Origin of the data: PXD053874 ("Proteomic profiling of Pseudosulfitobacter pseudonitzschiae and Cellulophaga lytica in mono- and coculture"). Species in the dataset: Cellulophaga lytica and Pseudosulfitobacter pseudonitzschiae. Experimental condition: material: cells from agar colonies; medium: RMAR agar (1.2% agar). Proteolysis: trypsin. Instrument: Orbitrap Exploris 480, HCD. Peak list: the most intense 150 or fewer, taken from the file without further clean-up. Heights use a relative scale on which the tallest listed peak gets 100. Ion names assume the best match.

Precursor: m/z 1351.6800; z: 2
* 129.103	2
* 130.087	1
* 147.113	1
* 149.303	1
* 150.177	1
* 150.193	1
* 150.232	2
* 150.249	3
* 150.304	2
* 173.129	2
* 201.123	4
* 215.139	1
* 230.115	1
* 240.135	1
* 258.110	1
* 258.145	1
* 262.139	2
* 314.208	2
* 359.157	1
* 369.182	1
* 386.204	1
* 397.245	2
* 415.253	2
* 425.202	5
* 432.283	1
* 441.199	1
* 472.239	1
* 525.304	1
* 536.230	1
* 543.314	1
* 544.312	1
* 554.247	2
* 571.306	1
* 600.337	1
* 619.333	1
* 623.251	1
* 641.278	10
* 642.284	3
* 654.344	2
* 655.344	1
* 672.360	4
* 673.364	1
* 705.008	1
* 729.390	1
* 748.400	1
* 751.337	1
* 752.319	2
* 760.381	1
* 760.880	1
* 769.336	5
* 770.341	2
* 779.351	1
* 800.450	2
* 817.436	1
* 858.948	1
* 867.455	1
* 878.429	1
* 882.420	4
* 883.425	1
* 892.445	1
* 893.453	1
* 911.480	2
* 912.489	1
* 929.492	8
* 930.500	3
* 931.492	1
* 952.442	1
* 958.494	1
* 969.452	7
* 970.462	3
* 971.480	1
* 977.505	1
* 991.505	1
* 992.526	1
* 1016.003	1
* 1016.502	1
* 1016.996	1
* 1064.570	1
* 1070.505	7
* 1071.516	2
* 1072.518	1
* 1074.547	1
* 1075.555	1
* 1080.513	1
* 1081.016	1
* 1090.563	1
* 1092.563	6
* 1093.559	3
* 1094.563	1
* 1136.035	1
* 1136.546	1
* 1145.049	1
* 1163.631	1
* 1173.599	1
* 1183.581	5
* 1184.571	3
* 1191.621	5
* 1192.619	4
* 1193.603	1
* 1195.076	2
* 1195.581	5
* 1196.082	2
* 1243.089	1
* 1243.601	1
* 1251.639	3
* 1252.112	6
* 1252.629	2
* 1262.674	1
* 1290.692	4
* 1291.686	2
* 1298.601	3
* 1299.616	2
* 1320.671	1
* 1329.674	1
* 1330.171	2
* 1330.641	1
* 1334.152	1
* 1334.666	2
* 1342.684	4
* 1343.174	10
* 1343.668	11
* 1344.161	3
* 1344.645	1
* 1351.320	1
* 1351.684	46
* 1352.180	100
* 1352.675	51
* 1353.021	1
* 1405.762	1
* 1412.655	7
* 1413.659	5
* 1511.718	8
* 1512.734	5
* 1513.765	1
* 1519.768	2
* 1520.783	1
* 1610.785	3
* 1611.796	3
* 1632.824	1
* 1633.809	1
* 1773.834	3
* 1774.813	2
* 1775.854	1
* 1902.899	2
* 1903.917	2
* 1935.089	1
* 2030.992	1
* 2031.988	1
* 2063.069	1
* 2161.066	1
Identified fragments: 129.10 (y1-18); 130.09 (y1-17); 147.11 (y1); 173.13 (a2); 201.12 (b2); 215.14 (LT internal); 230.12 (TQ internal); 240.14 (EK-18 internal); 258.11 (QE internal); 258.15 (EK internal); 262.14 (y2); 314.21 (b3); 359.16 (TQE internal); 386.20 (QEK internal); 397.25 (b4-18); 415.25 (b4); 425.20 (y3); 472.24 (LTQE internal); 525.30 (b5-18); 536.23 (y4-18); 543.31 (b5); 544.31 (b5 iso1); 554.25 (y4); 641.28 (y5); 642.28 (y5 iso1); 654.34 (b6-18); 655.34 (b6-18 iso1); 672.36 (b6); 673.36 (b6 iso1); 751.34 (y6-18); 752.32 (y6-17); 760.38 (b13(2+)); 760.88 (b13(2+) iso1); 769.34 (y6); 770.34 (y6 iso1); 800.45 (b7); 858.95 (b15-17(2+)); 867.46 (b15(2+)); 878.43 (y15-18(2+)); 882.42 (y7); 883.43 (y7 iso1); 911.48 (b8-18); 912.49 (b8-18 iso1); 929.49 (b8); 930.50 (b8 iso1); 958.49 (b17-18(2+)); 969.45 (y8); 970.46 (y8 iso1); 1016.00 (y17(2+)); 1016.50 (y17(2+) iso1); 1017.00 (y17(2+) iso2); 1070.51 (y9); 1071.52 (y9 iso1); 1072.52 (y9 iso2); 1074.55 (b9-18); 1075.56 (b9-18 iso1); 1080.51 (y18(2+)); 1081.02 (y18(2+) iso1); 1092.56 (b9); 1093.56 (b9 iso1); 1094.56 (b9 iso2); 1136.04 (y19-17(2+)); 1136.55 (y19-17(2+) iso1); 1163.63 (a10); 1173.60 (b10-18); 1183.58 (y10); 1191.62 (b10); 1192.62 (b10 iso1); 1195.08 (y20(2+)); 1243.09 (y21-17(2+)); 1243.60 (y21-17(2+) iso1); 1290.69 (b11); 1291.69 (b11 iso1); 1298.60 (y11); 1342.68 (p-18(2+)); 1343.17 (p-17(2+)); 1343.67 (p-17(2+) iso1); 1344.16 (p-17(2+) iso2); 1412.66 (y12); 1413.66 (y12 iso1); 1511.72 (y13); 1512.73 (y13 iso1); 1519.77 (b13); 1520.78 (b13 iso1); 1610.79 (y14); 1611.80 (y14 iso1); 1632.82 (b14); 1773.83 (y15); 1902.90 (y16); 1903.92 (y16 iso1); 2030.99 (y17); 2031.99 (y17 iso1)
Candidate: TVLTQEKEYVVNDLTSLQSEYDK (near certain, 99%)
Mods: none; Formula: C118H188N28O44; Intensity explained: 47%; Backbone bonds with an ion: 21 of 22; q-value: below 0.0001; Precursor neutral mass: 2701.345 Da; Residues whose order the peaks leave open: T1-V2